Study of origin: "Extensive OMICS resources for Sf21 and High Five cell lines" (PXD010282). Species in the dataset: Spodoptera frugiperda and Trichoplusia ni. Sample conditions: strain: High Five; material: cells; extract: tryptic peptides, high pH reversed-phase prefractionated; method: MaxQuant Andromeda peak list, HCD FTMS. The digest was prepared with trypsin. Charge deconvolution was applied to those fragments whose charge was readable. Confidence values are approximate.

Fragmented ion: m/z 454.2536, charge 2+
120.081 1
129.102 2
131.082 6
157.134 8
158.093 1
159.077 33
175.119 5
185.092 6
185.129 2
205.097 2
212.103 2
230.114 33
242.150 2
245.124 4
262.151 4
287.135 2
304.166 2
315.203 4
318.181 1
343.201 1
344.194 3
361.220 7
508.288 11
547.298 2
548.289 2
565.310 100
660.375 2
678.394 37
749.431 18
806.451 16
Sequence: TGAIGFVSR, 99%
Mods: none
Formula: C40H66N12O12
Monoisotopic mass: 906.4923 Da
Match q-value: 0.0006
Order taken from the database: none
Peaks accounted for: y1 (175.119), y2 (262.151), y3 (361.220), y4 (508.288), y5 (565.310), y6 (678.394), y7 (749.431), y8 (806.451), b2 (159.077), b3 (230.114), b4 (343.201), y1-NH3 (158.093), y2-NH3 (245.124), y3-NH3 (344.194), b3-H2O (212.103), a2 (131.082), a4 (315.203), int AI-CO (157.134), int AI (185.129), int GF (205.097), int GAI (242.150), int GFV (304.166), int IGF (318.181), imm F (120.081)